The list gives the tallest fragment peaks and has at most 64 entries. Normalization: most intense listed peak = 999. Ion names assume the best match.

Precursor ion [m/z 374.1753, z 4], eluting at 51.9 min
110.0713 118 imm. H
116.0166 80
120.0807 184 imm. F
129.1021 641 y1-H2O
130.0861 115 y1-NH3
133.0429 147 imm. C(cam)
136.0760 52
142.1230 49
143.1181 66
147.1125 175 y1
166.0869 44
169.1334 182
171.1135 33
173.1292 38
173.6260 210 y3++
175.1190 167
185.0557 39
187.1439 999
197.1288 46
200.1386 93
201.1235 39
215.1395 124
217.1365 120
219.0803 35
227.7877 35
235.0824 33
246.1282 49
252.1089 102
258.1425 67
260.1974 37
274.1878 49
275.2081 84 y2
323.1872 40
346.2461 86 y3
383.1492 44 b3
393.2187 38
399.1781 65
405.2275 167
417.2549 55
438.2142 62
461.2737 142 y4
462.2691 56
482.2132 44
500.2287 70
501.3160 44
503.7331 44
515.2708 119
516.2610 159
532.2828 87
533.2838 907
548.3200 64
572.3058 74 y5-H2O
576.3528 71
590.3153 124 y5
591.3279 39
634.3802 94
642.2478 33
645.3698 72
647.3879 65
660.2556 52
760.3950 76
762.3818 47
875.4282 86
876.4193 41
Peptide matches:
#1 MNHFTC(cam)LEDAKK | 0.99
Modified residues: carbamidomethylation on C6 | Calculated mass: 1492.6803 Da | Protein match: Protein mono-ADP-ribosyltransferase PARP3 (Parp3, Q3ULW8) | Precursor neutral mass: 1492.672 Da | Order taken from the database: M1-H3, F4-L7
Probable co-eluting peptide: LMDDLDRNK (3+, m/z 373.85): 417.2549 (y3), 532.2828 (y4), 645.3698 (y5), 760.3950 (y6), 875.4282 (y7)

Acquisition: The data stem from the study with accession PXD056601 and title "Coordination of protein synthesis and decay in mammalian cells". Material from Mus musculus was analysed. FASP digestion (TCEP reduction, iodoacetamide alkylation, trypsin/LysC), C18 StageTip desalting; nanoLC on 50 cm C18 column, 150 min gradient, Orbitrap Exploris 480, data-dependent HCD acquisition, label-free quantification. Protein cleavage by trypsin. Acquired on Orbitrap Exploris 480 with HCD.